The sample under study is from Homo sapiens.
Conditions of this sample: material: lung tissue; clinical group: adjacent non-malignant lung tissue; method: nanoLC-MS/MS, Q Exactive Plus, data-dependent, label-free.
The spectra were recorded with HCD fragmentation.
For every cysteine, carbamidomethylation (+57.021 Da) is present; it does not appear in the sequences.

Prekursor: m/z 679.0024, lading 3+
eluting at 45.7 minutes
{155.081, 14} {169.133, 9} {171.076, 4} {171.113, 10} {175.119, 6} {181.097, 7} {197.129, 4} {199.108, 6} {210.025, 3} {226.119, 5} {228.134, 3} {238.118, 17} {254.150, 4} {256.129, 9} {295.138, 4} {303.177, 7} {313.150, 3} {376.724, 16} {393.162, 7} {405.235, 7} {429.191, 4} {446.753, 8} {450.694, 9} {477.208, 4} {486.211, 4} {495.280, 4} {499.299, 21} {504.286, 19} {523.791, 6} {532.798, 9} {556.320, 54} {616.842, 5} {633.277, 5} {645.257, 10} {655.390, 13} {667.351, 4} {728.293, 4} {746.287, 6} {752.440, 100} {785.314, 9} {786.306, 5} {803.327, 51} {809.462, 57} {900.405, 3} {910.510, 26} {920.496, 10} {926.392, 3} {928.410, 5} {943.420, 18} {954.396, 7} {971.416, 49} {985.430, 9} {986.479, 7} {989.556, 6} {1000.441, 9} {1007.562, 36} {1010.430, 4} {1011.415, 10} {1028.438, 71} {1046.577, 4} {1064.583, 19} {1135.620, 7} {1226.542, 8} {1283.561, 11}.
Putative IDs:
- [+43.0058]-SGDRGETGPAGPTGPVGPVGAR (0.99)
Modified residues: carbamylation on the N-terminus
Chemical formula: C83H135N29O31
Theoretical neutral mass: 2033.9879 Da
Precursor error: -1.2 ppm
Share of listed intensity explained: 93%
Precursor neutral mass: 2033.985 Da
Matched peaks:
{155.081, 14} [GP internal] {169.133, 9} [PV-CO internal] {171.076, 4} [?] {171.113, 10} [PT-CO internal] {175.119, 6} [y1+] {181.097, 7} [PT-H2O internal] {197.129, 4} [PV internal] {199.108, 6} [PT internal] {210.025, 3} [?] {226.119, 5} [GPA internal] {228.134, 3} [VGA internal] {238.118, 17} [TGP-H2O internal] {254.150, 4} [GPV internal] {256.129, 9} [TGP internal] {295.138, 4} [?] {303.177, 7} [y3+] {313.150, 3} [GPTG internal] {376.724, 16} [y8++] {393.162, 7} [b8-H2O++] {405.235, 7} [y9++] {429.191, 4} [?] {446.753, 8} [y10-H2O++] {450.694, 9} [b9++] {477.208, 4} [b10-H2O++] {486.211, 4} [b10++] {495.280, 4} [y11-H2O++] {499.299, 21} [y5+] {504.286, 19} [y11++] {523.791, 6} [y12-H2O++] {532.798, 9} [y12++] {556.320, 54} [y6+] {616.842, 5} [y14++] {633.277, 5} [b14-H2O++] {645.257, 10} [b6+] {655.390, 13} [y7+] {667.351, 4} [?] {728.293, 4} [b7-H2O+] {746.287, 6} [?] {752.440, 100} [y8+] {785.314, 9} [b8-H2O+] {786.306, 5} [b8-NH3+] {803.327, 51} [b8+] {809.462, 57} [y9+] {900.405, 3} [?] {910.510, 26} [y10+] {920.496, 10} [?] {926.392, 3} [?] {928.410, 5} [?] {943.420, 18} [a10+] {954.396, 7} [b10-NH3+] {971.416, 49} [b10+] {985.430, 9} [?] {986.479, 7} [?] {989.556, 6} [y11-H2O+] {1000.441, 9} [a11+] {1007.562, 36} [y11+] {1010.430, 4} [b11-H2O+] {1011.415, 10} [b11-NH3+] {1028.438, 71} [b11+] {1046.577, 4} [y12-H2O+] {1064.583, 19} [y12+] {1135.620, 7} [y13+] {1226.542, 8} [b13+] {1283.561, 11} [b14+].